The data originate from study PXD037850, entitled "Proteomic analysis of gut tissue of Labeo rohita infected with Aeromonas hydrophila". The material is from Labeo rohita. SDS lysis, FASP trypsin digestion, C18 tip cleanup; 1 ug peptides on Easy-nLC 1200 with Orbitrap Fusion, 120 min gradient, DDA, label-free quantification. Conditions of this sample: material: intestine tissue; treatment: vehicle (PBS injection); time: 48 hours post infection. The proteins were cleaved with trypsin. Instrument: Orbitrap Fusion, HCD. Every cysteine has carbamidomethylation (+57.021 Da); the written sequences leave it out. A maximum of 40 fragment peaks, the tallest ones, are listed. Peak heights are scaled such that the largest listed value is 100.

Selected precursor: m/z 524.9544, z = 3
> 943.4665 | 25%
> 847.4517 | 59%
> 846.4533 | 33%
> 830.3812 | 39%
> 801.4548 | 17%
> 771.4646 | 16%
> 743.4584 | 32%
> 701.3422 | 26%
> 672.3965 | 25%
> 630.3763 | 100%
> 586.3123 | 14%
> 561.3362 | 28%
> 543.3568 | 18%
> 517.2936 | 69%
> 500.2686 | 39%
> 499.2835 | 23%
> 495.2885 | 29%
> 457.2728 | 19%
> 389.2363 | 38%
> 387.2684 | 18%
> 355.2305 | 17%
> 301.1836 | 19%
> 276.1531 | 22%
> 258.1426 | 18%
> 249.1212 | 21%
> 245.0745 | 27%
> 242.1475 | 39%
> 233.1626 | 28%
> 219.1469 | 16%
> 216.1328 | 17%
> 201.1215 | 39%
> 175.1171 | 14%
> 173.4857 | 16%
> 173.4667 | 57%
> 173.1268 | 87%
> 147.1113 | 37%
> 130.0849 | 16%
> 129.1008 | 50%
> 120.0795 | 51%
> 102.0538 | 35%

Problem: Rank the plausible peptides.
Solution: SKQLEDELIQLEK
Assignment confidence: near certain

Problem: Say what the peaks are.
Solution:
E immonium	102.0538
y1-H2O	129.1008
y1-NH3	130.0849
y1	147.1113
b2	216.1328
int(QL)	242.1475
int(ED)	245.0745
y2-H2O	258.1426
y2	276.1531
int(LIQ)	355.2305
y3	389.2363
b4	457.2728
y4-H2O	499.2835
y4-NH3	500.2686
y4	517.2936
b5	586.3123
y5	630.3763
b6	701.3422
y6	743.4584
b7	830.3812
b8	943.4665

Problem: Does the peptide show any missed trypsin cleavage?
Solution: 1 left uncut: after K2.

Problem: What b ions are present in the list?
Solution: b2, b4, b5, b6, b7 and b8.

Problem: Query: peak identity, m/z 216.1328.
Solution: Ion b2 is the peak at m/z 216.1328: the first 2 residues (SK), charge 1+.

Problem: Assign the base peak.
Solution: m/z 630.3763 is due to y5, that is, the last 5 residues (IQLEK), charge 1+.